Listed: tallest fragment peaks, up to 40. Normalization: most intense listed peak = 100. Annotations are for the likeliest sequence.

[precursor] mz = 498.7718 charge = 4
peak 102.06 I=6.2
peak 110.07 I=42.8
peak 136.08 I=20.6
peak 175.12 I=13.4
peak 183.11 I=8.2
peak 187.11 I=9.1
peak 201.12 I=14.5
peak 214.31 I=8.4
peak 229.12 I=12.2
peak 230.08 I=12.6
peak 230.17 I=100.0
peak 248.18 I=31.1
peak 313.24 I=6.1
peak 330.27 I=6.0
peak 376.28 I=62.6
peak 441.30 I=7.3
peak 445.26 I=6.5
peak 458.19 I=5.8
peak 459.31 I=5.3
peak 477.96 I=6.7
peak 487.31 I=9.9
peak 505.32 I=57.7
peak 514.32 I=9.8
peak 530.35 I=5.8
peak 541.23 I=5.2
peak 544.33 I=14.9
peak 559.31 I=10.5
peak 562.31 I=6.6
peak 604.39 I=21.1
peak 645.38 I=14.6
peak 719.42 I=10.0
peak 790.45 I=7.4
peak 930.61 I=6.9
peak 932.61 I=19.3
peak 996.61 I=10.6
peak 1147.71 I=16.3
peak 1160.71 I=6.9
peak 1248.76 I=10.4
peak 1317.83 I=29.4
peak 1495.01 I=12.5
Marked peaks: 102.06 is imm(E), 201.12 is a2, 229.12 is b2, 230.17 is cleaved tag, 376.28 is y1, 458.19 is b4, 487.31 is y2-H2O, 505.32 is y2, 530.35 is internal ATK(+229.16), 541.23 is b5-H2O, 544.33 is internal K(+229.16)AD, 604.39 is y3, 645.38 is internal TK(+229.16)AD, 719.42 is y4, 790.45 is y5, 1147.71 is y6, 1248.76 is y7
ID: LDNDTNATK(+229.16)ADVEK(+229.16) [99%]
Elemental formula: C78[13C]8H144N20[15N]2O31 | Theoretical neutral mass: 1991.0577 Da | Mass error: +0.2 ppm | Bond coverage: 9 of 13 | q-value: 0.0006 | Organism: Homo sapiens | Precursor neutral mass: 1991.058 Da | Order not shown by the fragments: L1-D2, N3-D4, T5-A7

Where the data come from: Derived from Homo sapiens. Experimental condition: strain: iPSC line with NKX2-1 GFP and SFTPC tdTomato reporters; material: iPSC-derived alveolar epithelial type 2 cells; genotype: doxycycline-inducible KRAS G12D in AAVS1; extract: whole proteome; tmt mix: doxycycline vs vehicle. The peptides come from proteins digested with trypsin. The spectra were recorded on Q Exactive HF-X. Fragment peaks have been charge-reduced to 1+ wherever their charge could be determined.